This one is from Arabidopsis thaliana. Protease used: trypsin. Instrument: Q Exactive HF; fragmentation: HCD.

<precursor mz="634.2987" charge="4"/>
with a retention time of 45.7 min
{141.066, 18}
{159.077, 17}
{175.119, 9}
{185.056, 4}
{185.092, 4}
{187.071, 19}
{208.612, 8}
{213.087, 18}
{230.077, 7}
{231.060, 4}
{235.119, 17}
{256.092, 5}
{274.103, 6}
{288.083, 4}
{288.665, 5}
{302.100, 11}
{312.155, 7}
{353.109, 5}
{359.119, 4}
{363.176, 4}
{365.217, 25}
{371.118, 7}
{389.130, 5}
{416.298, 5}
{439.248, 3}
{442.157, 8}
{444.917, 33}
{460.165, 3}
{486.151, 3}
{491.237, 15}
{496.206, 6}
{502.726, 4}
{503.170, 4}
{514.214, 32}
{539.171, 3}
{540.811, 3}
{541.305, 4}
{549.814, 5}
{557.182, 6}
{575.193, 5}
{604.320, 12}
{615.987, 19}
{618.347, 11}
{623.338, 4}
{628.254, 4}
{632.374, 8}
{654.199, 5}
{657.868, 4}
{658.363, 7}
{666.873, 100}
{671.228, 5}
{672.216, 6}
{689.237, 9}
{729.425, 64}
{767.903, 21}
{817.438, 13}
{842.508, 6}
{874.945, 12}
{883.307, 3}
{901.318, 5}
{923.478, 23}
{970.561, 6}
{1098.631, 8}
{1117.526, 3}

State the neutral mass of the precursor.
2533.166 Da [(m/z − 1.00728) × 4].

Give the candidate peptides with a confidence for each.
* ADDGTDNPDVSDPHQQIPSEIKR, probability 99%

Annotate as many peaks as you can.
159.077 = a2; 175.119 = y1; 185.092 = int(PS); 187.071 = b2; 213.087 = int(PD); 230.077 = int(DN); 231.060 = int(DD); 235.119 = int(PH); 274.103 = a3; 288.083 = int(DDG); 302.100 = b3; 312.155 = int(PDV); 359.119 = b4; 363.176 = int(PHQ); 365.217 = y6²⁺; 389.130 = int(DDGT); 416.298 = y3; 442.157 = b5-H2O; 444.917 = y11³⁺; 460.165 = b5; 491.237 = int(PHQQ); 514.214 = int(PDVSD); 540.811 = y9-H2O²⁺; 541.305 = y9-NH3²⁺; 549.814 = y9²⁺; 557.182 = b6-H2O; 575.193 = b6; 604.320 = int(PHQQI); 615.987 = y16³⁺; 618.347 = y10²⁺; 632.374 = y5; 657.868 = y11-H2O²⁺; 658.363 = y11-NH3²⁺; 666.873 = y11²⁺; 671.228 = b7-H2O; 672.216 = b7-NH3; 689.237 = b7; 729.425 = y6; 767.903 = y13²⁺; 817.438 = y14²⁺; 842.508 = y7; 874.945 = y15²⁺; 883.307 = b9-H2O; 901.318 = b9; 923.478 = y16²⁺; 970.561 = y8; 1098.631 = y9